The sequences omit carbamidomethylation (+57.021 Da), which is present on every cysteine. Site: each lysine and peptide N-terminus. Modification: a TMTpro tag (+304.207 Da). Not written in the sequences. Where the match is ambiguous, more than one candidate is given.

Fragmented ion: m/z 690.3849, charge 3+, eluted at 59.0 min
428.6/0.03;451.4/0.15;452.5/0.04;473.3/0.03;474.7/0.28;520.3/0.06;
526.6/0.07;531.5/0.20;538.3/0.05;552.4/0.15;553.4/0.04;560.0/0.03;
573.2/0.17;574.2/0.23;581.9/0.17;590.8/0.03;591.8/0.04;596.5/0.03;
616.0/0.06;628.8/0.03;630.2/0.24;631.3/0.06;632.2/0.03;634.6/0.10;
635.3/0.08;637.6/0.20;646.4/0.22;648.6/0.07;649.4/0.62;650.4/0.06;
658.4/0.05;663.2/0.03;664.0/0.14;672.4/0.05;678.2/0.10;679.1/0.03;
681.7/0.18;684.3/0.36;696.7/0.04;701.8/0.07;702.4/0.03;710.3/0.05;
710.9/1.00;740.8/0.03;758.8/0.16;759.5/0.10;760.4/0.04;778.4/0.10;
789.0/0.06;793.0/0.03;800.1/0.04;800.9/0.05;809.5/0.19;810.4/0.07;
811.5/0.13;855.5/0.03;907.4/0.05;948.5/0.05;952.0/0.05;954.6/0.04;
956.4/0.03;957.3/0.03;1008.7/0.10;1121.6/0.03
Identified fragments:
| m/z | ion |
|---|---|
| 451.4 | y1 +K |
| 552.4 | y2 +T |
| 649.4 | y3 +P |
| 778.4 | y4 +E |
| 907.4 | y5 +E |
| 1008.7 | y6 +T |
| 1121.6 | y7 +L |
| 630.2 | y8 2+ +H |
| 811.5 | b4 |
| 948.5 | b5 +H |
| 474.7 | b5 2+ |
| 531.5 | b6 2+ +L |
| 581.9 | b7 2+ +T |
| 646.4 | b8 2+ +E |
| 710.9 | b9 2+ +E |
| 759.5 | b10 2+ +P |
| 637.6 | b8-H2O 2+ |
| 684.3 | p-H2O 3+ |
| 452.5 | y1 iso1 |
| 553.4 | y2 iso1 |
| 650.4 | y3 iso1 |
Top candidate: YETIHLTEEPTK (prob. 0.99)
Calculated mass: 2068.1338 Da
Mass error: -0.4 ppm
Bonds covered: 8 of 11
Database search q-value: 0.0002
Residues the ladder does not order: Y1-I4

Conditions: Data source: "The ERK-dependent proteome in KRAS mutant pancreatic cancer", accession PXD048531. The sample analysed here came from Homo sapiens. Sample conditions: material: cultured cells; health: pancreatic ductal adenocarcinoma (KRAS mutant); extract: total peptides (global proteome); multiplexed conditions: SCH772984 1 uM vs vehicle (DMSO), 1 h and 24 h; fraction: 16. Digested with trypsin. Fragmentation by CID; spectra measured on Orbitrap Fusion Lumos. The fragment scans are low resolution (about ±0.5 m/z).